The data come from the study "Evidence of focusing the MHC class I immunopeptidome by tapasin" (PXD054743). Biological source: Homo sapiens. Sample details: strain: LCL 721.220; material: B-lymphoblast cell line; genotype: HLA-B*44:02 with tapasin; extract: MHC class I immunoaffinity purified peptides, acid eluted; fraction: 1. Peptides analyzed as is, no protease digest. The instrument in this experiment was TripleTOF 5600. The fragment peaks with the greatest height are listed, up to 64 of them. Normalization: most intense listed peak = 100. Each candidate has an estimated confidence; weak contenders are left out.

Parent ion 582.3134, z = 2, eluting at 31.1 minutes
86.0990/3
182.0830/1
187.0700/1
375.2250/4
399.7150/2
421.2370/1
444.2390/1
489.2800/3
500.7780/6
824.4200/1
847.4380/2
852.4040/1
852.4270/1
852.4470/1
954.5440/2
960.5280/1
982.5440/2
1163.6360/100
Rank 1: GEIDRARAIY
Confidence: 0.90
Not ruled out: none found
Formula: C50H82N16O16; Theoretical neutral mass: 1162.6095 Da; Precursor error: +2.4 ppm; Cleavages seen: 4 of 9; Species: Homo sapiens; Observed mass: 1162.612 Da
Matched peaks: 375.2250 [y6++] | 489.2800 [y8++] | 399.7150 [b7++] | 954.5440 [a9] | 982.5440 [b9] | 847.4380 [y7-NH3] | 852.4270 [b8-NH3] | 187.0700 [b2] | 182.0830 [y1] | 960.5280 [y8-NH3]